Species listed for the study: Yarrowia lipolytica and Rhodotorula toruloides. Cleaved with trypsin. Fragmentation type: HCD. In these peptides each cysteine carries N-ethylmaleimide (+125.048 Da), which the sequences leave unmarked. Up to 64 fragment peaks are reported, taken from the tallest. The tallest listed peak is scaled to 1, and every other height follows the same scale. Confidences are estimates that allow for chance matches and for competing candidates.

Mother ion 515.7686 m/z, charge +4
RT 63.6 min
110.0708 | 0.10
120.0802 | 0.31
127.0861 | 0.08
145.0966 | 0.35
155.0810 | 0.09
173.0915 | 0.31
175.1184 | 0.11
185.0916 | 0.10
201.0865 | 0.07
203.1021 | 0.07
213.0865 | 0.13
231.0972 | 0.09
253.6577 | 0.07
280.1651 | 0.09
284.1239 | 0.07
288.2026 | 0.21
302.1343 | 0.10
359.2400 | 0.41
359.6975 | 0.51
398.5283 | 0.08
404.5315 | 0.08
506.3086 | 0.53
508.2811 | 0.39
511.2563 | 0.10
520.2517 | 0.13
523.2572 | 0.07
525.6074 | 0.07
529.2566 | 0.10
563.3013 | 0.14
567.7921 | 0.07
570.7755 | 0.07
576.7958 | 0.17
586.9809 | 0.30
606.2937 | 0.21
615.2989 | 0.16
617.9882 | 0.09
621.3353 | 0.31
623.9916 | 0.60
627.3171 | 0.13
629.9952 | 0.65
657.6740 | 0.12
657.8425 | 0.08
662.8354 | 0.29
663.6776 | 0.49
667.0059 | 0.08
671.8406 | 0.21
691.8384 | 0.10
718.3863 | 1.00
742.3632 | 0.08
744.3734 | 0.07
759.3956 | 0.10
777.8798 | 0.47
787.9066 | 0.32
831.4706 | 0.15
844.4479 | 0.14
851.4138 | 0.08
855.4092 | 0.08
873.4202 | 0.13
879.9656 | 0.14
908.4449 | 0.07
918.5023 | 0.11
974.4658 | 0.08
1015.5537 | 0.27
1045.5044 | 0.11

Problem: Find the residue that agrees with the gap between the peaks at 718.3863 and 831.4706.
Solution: A residue mass of 113.0841, that of leucine or isoleucine (L/I), matches the observed gap of 113.0843.

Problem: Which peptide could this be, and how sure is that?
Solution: ATEALGHEVHPSLPDFALR, probability 0.99

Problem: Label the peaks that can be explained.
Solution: [(175.1184, "y1 +R"), (288.2026, "y2 +L"), (359.2400, "y3 +A"), (506.3086, "y4 +F"), (253.6577, "y4++"), (621.3353, "y5 +D"), (718.3863, "y6 +P"), (359.6975, "y6++"), (831.4706, "y7 +L"), (918.5023, "y8 +S"), (1015.5537, "y9 +P"), (508.2811, "y9++"), (759.3956, "y13++"), (787.9066, "y14++ +G"), (525.6074, "y14+++"), (844.4479, "y15++ +L"), (563.3013, "y15+++"), (879.9656, "y16++ +A"), (586.9809, "y16+++"), (629.9952, "y17+++ +E"), (663.6776, "y18+++ +T"), (173.0915, "b2 +AT"), (302.1343, "b3 +E"), (908.4449, "b9"), (1045.5044, "b10 +H"), (523.2572, "b10++"), (615.2989, "b12++ +PS"), (671.8406, "b13++ +L"), (777.8798, "b15++ +PD"), (851.4138, "b16++ +F"), (155.0810, "b2-H2O"), (284.1239, "b3-H2O"), (606.2937, "b12-H2O++"), (662.8354, "b13-H2O++"), (145.0966, "a2"), (185.0916, "internal-PS"), (201.0865, "internal-EA"), (203.1021, "internal-TE-CO"), (213.0865, "internal-PD"), (231.0972, "internal-TE"), (110.0708, "imm H"), (120.0802, "imm F")]

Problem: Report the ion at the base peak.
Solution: The peak at m/z 718.3863 comes from y6, that is, the last 6 residues (PDFALR), charge 1+.

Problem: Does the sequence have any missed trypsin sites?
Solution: Missed sites: 0.

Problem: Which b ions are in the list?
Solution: b2, b3, b9, b10, b12, b13, b15 and b16.

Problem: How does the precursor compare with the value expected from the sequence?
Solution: Calc. m/z 515.7694, error -1.6 ppm.